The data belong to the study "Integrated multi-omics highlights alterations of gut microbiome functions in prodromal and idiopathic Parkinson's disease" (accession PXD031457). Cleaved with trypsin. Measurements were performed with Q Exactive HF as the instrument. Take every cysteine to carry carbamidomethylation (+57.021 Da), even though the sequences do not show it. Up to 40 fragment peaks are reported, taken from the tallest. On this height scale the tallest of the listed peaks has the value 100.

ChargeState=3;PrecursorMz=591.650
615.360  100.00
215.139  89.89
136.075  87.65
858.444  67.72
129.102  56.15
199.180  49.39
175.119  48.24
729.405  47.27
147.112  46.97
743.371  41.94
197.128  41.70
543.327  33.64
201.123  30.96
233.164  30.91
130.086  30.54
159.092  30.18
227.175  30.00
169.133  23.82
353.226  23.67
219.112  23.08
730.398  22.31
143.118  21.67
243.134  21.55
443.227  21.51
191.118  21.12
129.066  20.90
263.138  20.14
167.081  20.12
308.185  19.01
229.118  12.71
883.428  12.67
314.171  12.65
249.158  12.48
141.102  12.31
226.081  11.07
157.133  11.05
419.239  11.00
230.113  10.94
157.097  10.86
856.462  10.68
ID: EIAFLGNAVENPVRPF (confidence 90%)
Modifications: none
Theoretical neutral mass: 1771.9257 Da
Share of listed intensity explained: 33%
Backbone bonds with an ion: 7 of 15
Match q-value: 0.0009
Measured neutral mass: 1771.928 Da
Specificity: one end was not made by the enzyme
Labelled peaks:
615.360  100.00 y5
215.139  89.89 a2
136.075  87.65 ?
858.444  67.72 y7
129.102  56.15 ?
199.180  49.39 ?
175.119  48.24 ?
729.405  47.27 y6
147.112  46.97 ?
743.371  41.94 ?
197.128  41.70 ?
543.327  33.64 ?
201.123  30.96 ?
233.164  30.91 ?
130.086  30.54 ?
159.092  30.18 ?
227.175  30.00 ?
169.133  23.82 ?
353.226  23.67 ?
219.112  23.08 ?
730.398  22.31 ?
143.118  21.67 ?
243.134  21.55 b2
443.227  21.51 b4-H2O
191.118  21.12 ?
129.066  20.90 ?
263.138  20.14 y2
167.081  20.12 ?
308.185  19.01 y5++
229.118  12.71 ?
883.428  12.67 ?
314.171  12.65 b3
249.158  12.48 ?
141.102  12.31 ?
226.081  11.07 ?
157.133  11.05 ?
419.239  11.00 y3
230.113  10.94 ?
157.097  10.86 ?
856.462  10.68 ?